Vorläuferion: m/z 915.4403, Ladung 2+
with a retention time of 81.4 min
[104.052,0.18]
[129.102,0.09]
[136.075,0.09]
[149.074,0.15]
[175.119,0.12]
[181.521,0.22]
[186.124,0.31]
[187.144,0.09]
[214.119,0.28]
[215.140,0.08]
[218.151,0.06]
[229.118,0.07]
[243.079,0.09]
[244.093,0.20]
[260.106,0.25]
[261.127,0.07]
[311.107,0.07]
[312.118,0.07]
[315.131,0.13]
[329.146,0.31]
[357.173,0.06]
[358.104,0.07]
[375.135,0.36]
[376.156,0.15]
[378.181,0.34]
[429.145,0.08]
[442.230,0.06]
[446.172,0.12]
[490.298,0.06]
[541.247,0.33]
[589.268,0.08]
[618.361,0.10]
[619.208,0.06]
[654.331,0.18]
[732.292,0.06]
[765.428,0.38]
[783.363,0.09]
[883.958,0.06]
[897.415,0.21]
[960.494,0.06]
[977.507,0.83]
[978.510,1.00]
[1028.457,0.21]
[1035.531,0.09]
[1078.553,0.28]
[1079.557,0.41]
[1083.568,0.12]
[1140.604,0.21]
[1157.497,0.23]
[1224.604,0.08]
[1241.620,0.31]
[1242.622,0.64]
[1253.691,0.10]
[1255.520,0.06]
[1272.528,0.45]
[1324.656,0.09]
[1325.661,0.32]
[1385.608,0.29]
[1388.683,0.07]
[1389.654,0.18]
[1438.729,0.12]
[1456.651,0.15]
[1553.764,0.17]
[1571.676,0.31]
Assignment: NVDLM[+15.9949]YTPDFGATITR
Confidence: 99%
PTMs: oxidation on M5
Monoisotopic mass: 1828.8666 Da
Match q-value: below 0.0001
Order not fixed by the main ion series: N1-V2, P8-D9, G11-A12, T13-T15
Ions assigned:
y1	175.119
y4	490.298
y6	618.361
y7	765.428
y9	977.507
y10	1078.553
y11	1241.620
b2	214.119
b3	329.146
b4	442.230
b5	589.268
y12-CH4SO	1324.656
b3-NH3	312.118
a2	186.124
int DLM[+15.9949]	376.156
Imm-M	104.052
Imm-Y	136.075
y9 iso1	978.510

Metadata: organism=Toxoplasma gondii ME49. Recorded for this sample: strain: ME49; extract: in-gel tryptic digest. Proteolytic enzyme: trypsin. Acquisition instrument: Orbitrap Eclipse.